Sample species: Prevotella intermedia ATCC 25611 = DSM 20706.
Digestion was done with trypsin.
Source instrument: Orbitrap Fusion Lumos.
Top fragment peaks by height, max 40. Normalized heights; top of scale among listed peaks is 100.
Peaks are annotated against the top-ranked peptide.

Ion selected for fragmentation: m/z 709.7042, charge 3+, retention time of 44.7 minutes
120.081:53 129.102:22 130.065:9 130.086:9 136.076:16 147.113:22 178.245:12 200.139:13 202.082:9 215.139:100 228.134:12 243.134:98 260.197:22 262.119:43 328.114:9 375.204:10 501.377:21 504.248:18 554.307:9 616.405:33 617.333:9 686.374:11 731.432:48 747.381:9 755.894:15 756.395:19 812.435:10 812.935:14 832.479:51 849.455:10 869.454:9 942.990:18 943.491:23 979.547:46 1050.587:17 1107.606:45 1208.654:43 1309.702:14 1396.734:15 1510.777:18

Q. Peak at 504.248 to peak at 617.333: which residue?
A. Peak-to-peak difference 113.085; matches leucine or isoleucine (L/I), residue mass 113.084.

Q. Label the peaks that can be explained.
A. 147.113 -> y1+, 260.197 -> y2+, 501.377 -> y4+, 616.405 -> y5+, 731.432 -> y6+, 832.479 -> y7+, 979.547 -> y8+, 1050.587 -> y9+, 1107.606 -> y10+, 554.307 -> y10++, 1208.654 -> y11+, 1309.702 -> y12+, 1396.734 -> y13+, 1510.777 -> y14+, 755.894 -> y14++, 812.435 -> y15++, 869.454 -> y16++, 942.990 -> y17++, 243.134 -> b2+, 504.248 -> b4+, 617.333 -> b5+, 129.102 -> y1-H2O+, 130.086 -> y1-NH3+, 747.381 -> y14-NH3++, 215.139 -> a2+, 200.139 -> NI-CO internal, 202.082 -> NS internal, 228.134 -> NI internal, 262.119 -> FN internal, 375.204 -> FNI internal, 120.081 -> immonium F, 756.395 -> y14++ 13C, 812.935 -> y15++ 13C, 943.491 -> y17++ 13C

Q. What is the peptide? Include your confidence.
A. LEFNINSTTGAFTN(+0.98)DKILK - 0.99

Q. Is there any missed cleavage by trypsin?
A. It contains 1, located after K16.

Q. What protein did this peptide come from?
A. Lipocalin-like domain-containing protein (CTM59_04140, A0A2M8TMZ7), residues 293 to 311; the same sequence is also encoded elsewhere (other genes: 9).